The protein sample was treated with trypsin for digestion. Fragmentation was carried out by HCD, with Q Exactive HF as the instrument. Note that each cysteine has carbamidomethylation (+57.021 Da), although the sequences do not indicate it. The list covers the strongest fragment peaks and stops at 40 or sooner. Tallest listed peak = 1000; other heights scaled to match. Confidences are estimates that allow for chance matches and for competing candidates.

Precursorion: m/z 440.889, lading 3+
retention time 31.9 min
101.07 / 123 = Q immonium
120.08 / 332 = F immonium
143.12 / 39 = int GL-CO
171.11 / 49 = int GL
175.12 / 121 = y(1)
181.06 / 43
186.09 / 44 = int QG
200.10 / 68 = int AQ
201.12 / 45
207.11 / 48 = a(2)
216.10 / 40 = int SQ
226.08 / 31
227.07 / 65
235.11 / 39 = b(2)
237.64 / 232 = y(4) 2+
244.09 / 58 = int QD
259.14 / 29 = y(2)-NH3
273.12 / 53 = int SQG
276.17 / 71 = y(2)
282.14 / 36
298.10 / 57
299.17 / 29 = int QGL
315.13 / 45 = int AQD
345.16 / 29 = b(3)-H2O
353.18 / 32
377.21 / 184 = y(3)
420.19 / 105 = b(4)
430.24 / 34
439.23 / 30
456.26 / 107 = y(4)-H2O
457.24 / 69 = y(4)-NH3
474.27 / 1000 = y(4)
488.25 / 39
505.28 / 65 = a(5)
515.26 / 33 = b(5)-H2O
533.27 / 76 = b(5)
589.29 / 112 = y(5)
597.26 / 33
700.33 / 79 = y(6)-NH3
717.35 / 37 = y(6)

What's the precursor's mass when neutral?
1319.645 Da, i.e. (m/z − 1.00728) × 3.

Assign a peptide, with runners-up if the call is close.
FSQGLAQDPTTR
ID confidence: 99%
Also possible: n/a

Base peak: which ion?
The annotation at m/z 474.27 is y(4), which stands for the last 4 residues (PTTR), charge 1+.

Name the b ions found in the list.
b2, b4 and b5.

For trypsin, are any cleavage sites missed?
Missed sites: 0.

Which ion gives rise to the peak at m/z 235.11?
The identity of the m/z 235.11 peak is b(2): the first 2 residues (FS), charge 1+.